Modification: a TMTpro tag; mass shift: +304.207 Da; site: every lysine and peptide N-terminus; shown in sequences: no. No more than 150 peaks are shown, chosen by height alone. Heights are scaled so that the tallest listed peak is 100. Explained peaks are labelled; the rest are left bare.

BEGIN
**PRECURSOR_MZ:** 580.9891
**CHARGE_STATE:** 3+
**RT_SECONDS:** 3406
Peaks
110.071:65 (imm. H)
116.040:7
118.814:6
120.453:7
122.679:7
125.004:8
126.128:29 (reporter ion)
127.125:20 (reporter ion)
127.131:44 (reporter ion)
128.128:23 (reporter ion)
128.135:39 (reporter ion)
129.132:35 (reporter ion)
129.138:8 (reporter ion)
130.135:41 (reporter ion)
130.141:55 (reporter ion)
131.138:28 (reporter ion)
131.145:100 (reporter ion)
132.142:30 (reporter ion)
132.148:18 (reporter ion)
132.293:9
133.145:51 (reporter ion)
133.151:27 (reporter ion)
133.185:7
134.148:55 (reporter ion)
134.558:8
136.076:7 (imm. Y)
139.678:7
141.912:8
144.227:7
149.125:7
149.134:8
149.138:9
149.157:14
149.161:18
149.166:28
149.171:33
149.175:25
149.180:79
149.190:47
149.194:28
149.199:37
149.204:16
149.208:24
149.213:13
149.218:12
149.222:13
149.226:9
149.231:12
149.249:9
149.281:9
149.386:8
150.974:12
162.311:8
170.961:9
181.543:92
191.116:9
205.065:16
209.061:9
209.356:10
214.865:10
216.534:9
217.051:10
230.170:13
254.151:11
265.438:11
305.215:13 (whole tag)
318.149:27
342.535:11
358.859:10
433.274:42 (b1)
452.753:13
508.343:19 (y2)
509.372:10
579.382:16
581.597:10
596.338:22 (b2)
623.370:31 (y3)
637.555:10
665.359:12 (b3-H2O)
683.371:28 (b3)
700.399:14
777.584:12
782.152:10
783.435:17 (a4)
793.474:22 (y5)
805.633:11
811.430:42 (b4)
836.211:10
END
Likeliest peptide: QYSQHGLDGK
How sure: firm
Molecular formula: C64[13C]14H123N17[15N]4O23
Precursor error: +0.2 ppm
Bonds covered: 7 of 9
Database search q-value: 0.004
Taxon: Mus musculus
Order not shown by the fragments: G6-L7, G9-K10

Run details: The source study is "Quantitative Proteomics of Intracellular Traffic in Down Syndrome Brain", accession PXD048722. Organism: Mus musculus. Cortex synaptic (Triton-insoluble) fraction; urea/thiourea extraction, barocycler trypsin digestion, TMTpro 16plex labelling, high-pH reversed-phase fractionation with concatenation; nanoLC C18 on Orbitrap Eclipse with FAIMS (CV -45/-60/-75), HCD MS2. The sample: strain: Ts65Dn x B6C3F1 offspring; material: cerebral cortex synaptic fraction; extract: Triton-insoluble synaptic fraction. Proteins were subjected to digestion with trypsin.